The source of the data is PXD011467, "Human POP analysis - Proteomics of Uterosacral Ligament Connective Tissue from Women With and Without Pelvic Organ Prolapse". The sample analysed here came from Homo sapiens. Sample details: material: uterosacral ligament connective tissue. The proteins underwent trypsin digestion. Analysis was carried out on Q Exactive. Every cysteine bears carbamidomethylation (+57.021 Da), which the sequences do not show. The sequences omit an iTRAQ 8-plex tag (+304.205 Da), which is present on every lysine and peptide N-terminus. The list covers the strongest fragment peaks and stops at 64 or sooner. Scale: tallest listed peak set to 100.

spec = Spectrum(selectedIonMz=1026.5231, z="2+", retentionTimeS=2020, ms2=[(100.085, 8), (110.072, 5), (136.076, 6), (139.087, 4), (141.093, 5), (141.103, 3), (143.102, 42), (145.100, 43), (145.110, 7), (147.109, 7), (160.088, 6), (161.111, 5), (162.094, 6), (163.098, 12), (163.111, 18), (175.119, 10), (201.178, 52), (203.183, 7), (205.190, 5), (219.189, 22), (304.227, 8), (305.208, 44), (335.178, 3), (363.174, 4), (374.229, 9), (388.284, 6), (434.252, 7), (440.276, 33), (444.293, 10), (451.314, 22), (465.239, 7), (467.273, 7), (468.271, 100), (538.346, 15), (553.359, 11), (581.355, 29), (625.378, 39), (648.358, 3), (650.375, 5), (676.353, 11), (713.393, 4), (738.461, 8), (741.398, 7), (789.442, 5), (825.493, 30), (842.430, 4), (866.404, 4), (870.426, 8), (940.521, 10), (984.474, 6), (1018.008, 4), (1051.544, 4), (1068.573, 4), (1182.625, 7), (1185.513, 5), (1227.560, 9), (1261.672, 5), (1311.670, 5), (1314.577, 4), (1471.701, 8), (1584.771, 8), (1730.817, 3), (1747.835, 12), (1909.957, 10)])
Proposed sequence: YICENQDSISSK [0.99]
PTMs: only the fixed ones
Matched intensity: 47%
Backbone bonds with an ion: 11 of 11
Observed mass: 2051.032 Da
Stretches of unproven order: none
Peak labels:
- b1, 468.271
- y3, 625.378
- a1, 440.276
- y5, 825.493
- b2, 581.355
- y1, 451.314
- y2, 538.346
- a2, 553.359
- y6, 940.521
- b7, 1227.560
- y4, 738.461
- y11, 1584.771
- y10, 1471.701
- b4, 870.426
- y8, 1182.625
- b3, 741.398
- b5, 984.474
- Y immonium, 136.076
- y9, 1311.670
- y7, 1068.573
- b8, 1314.577
- a3, 713.393
- y7-NH3, 1051.544
- a4, 842.430
- precursor-NH3²⁺, 1018.008